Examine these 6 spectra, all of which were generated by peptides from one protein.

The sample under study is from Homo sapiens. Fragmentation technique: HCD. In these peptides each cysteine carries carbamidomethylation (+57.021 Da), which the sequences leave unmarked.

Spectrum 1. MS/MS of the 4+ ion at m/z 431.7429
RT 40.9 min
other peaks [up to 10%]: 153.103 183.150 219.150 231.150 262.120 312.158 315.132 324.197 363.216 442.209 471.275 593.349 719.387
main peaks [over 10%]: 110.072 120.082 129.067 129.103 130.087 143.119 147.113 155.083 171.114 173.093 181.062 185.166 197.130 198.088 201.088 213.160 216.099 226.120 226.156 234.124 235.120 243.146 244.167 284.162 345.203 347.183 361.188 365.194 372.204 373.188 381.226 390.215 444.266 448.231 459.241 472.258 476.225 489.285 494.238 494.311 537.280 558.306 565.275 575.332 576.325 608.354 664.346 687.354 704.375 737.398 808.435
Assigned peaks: y1 +K at 147.11 | y2 +P at 244.17 | y3 +H at 381.23 | y4 +L at 494.31 | y5 +N at 608.35 | y6 +E at 737.40 | y7 +A at 808.44 | b2 +KN at 243.15 | b3 +F at 390.22 | b4 +V at 489.29 | b6 +SQ at 704.38 | y1-H2O at 129.10 | y1-NH3 at 130.09 | y2-H2O at 226.16 | y3-H2O at 363.22 | y6-H2O at 719.39 | b2-NH3 at 226.12 | b3-H2O at 372.20 | b3-NH3 at 373.19 | b4-H2O at 471.28 | b4-NH3 at 472.26 | b5-H2O at 558.31 | b6-NH3 at 687.35 | int(VA-CO) at 143.12 | int(VA) at 171.11 | int(AE-CO) at 173.09 | int(IV-CO) at 185.17 | int(SQ-H2O) at 198.09 | int(AE) at 201.09 | int(IV) at 213.16 | int(SQ) at 216.10 | int(NF-CO) at 234.12 | int(HP) at 235.12 | int(NF) at 262.12 | int(AEN) at 315.13 | int(NFV) at 361.19 | int(NLH) at 365.19 | int(ENLH) at 494.24 | immonium H at 110.07 | immonium F at 120.08
Ranking: {"KNFVSQIVAENLHPK": 0.99}

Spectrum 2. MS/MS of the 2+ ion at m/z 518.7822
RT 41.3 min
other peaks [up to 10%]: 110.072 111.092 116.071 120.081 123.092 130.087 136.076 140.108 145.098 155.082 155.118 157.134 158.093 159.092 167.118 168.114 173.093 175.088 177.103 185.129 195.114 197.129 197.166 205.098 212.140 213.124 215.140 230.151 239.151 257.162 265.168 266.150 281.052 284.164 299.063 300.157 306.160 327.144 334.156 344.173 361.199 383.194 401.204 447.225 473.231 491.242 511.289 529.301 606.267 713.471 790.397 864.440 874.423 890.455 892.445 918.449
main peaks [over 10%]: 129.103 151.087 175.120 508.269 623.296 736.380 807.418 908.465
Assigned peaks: y1 +R at 175.12 | y2 +W at 361.20 | y3 +F at 508.27 | y4 +D at 623.30 | y5 +L at 736.38 | y6 +A at 807.42 | y7 +T at 908.47 | b2 +KT at 230.15 | b5 +ALD at 529.30 | y1-NH3 at 158.09 | y2-NH3 at 344.17 | y3-NH3 at 491.24 | y4-NH3 at 606.27 | y6-NH3 at 790.40 | y7-H2O at 890.46 | b2-H2O at 212.14 | b2-NH3 at 213.12 | b3-NH3 at 284.16 | b5-H2O at 511.29 | int(TA-CO) at 145.10 | int(TA-H2O) at 155.08 | int(AL-CO) at 157.13 | int(TA) at 173.09 | int(AL) at 185.13 | int(ALD) at 300.16 | int(FW-CO) at 306.16 | int(FW) at 334.16 | int(TALD) at 401.20 | int(ALDF) at 447.23 | immonium F at 120.08 | immonium W at 159.09
Ranking: {"KTALDFWR": 0.99}

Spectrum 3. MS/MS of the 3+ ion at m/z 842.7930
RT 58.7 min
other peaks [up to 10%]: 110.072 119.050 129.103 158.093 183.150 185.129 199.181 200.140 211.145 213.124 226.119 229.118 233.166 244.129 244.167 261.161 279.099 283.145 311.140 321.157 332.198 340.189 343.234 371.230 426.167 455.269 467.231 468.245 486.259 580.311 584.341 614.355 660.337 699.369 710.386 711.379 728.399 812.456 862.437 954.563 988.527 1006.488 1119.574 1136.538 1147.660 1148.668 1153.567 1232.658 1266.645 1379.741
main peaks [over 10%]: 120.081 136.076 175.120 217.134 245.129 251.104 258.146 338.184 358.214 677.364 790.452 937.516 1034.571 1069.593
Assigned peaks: y1 +R at 175.12 | y2 +Y at 338.18 | y3 +E at 467.23 | y4 +L at 580.31 | y5 +P at 677.36 | y6 +L at 790.45 | y7 +F at 937.52 | y8 +P at 1034.57 | y9 +I at 1147.66 | b3 +SGL at 258.15 | b4 +I at 371.23 | b5 +D at 486.26 | b6 +K at 614.36 | b7 +N at 728.40 | b9 +LI at 954.56 | b10 +D at 1069.59 | b11 +Y at 1232.66 | b12 +F at 1379.74 | y1-NH3 at 158.09 | y2-NH3 at 321.16 | y5-NH3 at 660.34 | b5-H2O at 468.25 | b7-H2O at 710.39 | b7-NH3 at 711.38 | a4 at 343.23 | int(IP-CO) at 183.15 | int(IP) at 211.15 | int(PF-CO) at 217.13 | int(ID) at 229.12 | int(FI-CO) at 233.17 | int(DK) at 244.13 | int(PF) at 245.13 | int(DY-CO) at 251.10 | int(FI) at 261.16 | int(DY) at 279.10 | int(YF-CO) at 283.15 | int(YF) at 311.14 | int(PLE) at 340.19 | int(FIP) at 358.21 | int(DYF) at 426.17 | int(PFLP) at 455.27 | immonium F at 120.08 | immonium Y at 136.08
Ranking: {"SGLIDKNLIDYFIPFLPLEYR": 0.99}

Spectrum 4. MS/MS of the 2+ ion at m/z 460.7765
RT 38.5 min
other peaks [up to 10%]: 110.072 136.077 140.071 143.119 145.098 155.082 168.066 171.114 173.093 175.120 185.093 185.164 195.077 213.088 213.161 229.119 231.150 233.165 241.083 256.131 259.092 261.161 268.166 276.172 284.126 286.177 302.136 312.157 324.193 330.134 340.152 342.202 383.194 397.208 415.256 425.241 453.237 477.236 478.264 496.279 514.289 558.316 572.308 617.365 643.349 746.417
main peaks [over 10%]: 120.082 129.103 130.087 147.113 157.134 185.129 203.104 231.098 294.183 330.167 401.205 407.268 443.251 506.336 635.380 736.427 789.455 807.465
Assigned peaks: y1 +K at 147.11 | y2 +F at 294.18 | y3 +I at 407.27 | y4 +V at 506.34 | y5 +E at 635.38 | y6 +T at 736.43 | y7 +A at 807.47 | b2 +LA at 185.13 | b3 +T at 286.18 | b5 +EV at 514.29 | y1-H2O at 129.10 | y1-NH3 at 130.09 | y2-H2O at 276.17 | y5-H2O at 617.37 | y7-H2O at 789.46 | b3-H2O at 268.17 | b4-H2O at 397.21 | b5-H2O at 496.28 | a2 at 157.13 | int(AT-CO) at 145.10 | int(AT-H2O) at 155.08 | int(AT) at 173.09 | int(VI-CO) at 185.16 | int(TE-CO) at 203.10 | int(TE-H2O) at 213.09 | int(VI) at 213.16 | int(EV) at 229.12 | int(TE) at 231.10 | int(IF-CO) at 233.17 | int(IF) at 261.16 | int(ATE-H2O) at 284.13 | int(ATE) at 302.14 | int(TEV-H2O) at 312.16 | int(EVI-H2O) at 324.19 | int(TEV) at 330.17 | int(EVI) at 342.20 | int(ATEV) at 401.21 | int(TEVI) at 443.25 | immonium F at 120.08
Ranking: {"LATEVIFK": 0.99}

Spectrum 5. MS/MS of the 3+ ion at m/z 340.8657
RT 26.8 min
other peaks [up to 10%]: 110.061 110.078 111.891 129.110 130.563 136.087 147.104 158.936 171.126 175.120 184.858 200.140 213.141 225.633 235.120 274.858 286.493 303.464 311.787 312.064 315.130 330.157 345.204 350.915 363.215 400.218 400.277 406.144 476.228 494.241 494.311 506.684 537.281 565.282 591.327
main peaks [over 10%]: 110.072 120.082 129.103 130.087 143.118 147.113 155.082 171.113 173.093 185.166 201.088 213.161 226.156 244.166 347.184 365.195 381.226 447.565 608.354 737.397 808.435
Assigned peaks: y1 +K at 147.11 | y2 +P at 244.17 | y3 +H at 381.23 | y4 +L at 494.31 | y5 +N at 608.35 | y6 +E at 737.40 | y7 +A at 808.44 | b2 +IV at 213.16 | y1-H2O at 129.10 | y1-NH3 at 130.09 | y2-H2O at 226.16 | y3-H2O at 363.22 | y5-NH3 at 591.33 | a2 at 185.17 | int(VA-CO) at 143.12 | int(VA) at 171.11 | int(AE-CO) at 173.09 | int(AE) at 201.09 | int(HP) at 235.12 | int(AEN) at 315.13 | int(NLH) at 365.20 | int(ENLH) at 494.24 | immonium H at 110.07
Ranking: {"IVAENLHPK": 0.99}

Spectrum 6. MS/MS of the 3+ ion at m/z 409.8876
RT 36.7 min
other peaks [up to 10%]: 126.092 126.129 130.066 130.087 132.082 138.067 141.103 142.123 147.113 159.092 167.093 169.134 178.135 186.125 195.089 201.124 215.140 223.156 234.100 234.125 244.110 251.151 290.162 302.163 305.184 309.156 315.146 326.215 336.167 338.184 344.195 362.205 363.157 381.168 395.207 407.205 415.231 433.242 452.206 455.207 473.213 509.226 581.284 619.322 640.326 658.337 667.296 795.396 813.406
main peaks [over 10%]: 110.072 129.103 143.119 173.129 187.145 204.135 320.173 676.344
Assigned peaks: y1 +K at 147.11 | y2 +G at 204.14 | y3 +T at 305.18 | y4 +G at 362.21 | y5 +A at 433.24 | y6 +W at 619.32 | y7 +G at 676.34 | y8 +H at 813.41 | y8++ at 407.21 | b2 +TL at 215.14 | y1-H2O at 129.10 | y1-NH3 at 130.09 | y2-H2O at 186.13 | y4-H2O at 344.20 | y5-H2O at 415.23 | y7-H2O at 658.34 | y8-H2O at 795.40 | a2 at 187.15 | int(HG-CO) at 167.09 | int(LS-CO) at 173.13 | int(HG) at 195.09 | int(LS) at 201.12 | int(LH-CO) at 223.16 | int(GW) at 244.11 | int(LH) at 251.15 | int(GWA) at 315.15 | int(SLH-H2O) at 320.17 | int(SLH) at 338.18 | int(HGW) at 381.17 | int(SLHG) at 395.21 | int(HGWA) at 452.21 | immonium H at 110.07 | immonium W at 159.09
Ranking: {"TLSLHGWAGTGK": 0.99}

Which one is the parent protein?
Torsin-1B (TOR1B, O14657).

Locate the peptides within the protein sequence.
LATEVIFK (81-88), TLSLHGWAGTGK (104-115), KNFVSQIVAENLHPK (115-129), IVAENLHPK (121-129), KTALDFWR (223-230), SGLIDKNLIDYFIPFLPLEYR (262-282).

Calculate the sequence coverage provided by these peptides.
Of 336 residues, they cover 63 (19%).